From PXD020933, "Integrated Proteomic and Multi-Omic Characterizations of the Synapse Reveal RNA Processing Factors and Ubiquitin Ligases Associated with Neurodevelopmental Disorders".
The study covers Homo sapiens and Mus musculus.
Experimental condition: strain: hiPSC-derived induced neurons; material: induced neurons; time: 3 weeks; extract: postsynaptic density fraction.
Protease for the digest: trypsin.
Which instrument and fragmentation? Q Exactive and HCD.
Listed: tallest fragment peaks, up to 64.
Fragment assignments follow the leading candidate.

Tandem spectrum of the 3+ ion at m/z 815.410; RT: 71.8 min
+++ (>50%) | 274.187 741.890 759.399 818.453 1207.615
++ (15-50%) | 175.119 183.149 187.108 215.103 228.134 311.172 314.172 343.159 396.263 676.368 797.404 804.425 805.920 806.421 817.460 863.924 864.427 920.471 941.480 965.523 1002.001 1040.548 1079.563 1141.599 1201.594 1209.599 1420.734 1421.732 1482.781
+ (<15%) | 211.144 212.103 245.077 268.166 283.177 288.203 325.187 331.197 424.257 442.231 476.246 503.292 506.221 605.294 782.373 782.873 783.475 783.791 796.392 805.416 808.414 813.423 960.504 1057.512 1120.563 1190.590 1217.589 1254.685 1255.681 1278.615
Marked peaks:
- 175.12: y1
- 187.11: a2
- 215.10: b2
- 228.13: VQ internal
- 245.08: DE internal
- 274.19: y2
- 314.17: b3
- 343.16: DVQ internal
- 442.23: b4
- 476.25: y4
- 605.29: b5
- 676.37: y6
- 741.89: y13^2
- 797.40: y14-18^2
- 804.43: y7
- 806.42: y14^2
- 863.92: y15^2
- 864.43: y15^2 13C
- 920.47: y16^2
- 941.48: y8
- 1002.00: y17^2
- 1040.55: y9
- 1057.51: y18-17^2
- 1141.60: y10
- 1254.69: y11
- 1255.68: y11 13C
- 1482.78: y13
Plausible peptides:
  VDVQYLDEPMLTVHQTVSDVR (0.99)
PTMs: none; Molecular formula: C106H170N28O36S; Calculated monoisotopic mass: 2443.2053 Da; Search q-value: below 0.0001; From protein: MAM domain-containing glycosylphosphatidylinositol anchor protein 1 (MDGA1, Q8NFP4); Organism: Homo sapiens; Neutral mass: 2443.208 Da
Apparently also in the isolation window: LPGGVQNFPQFSALR/2 at m/z 815.94, with b2 211.14, b3 268.17, y2 288.20, b4 325.19, b5 424.26, b8 813.42, y7 818.45, y8 965.52, y9 1079.56, y13 1420.73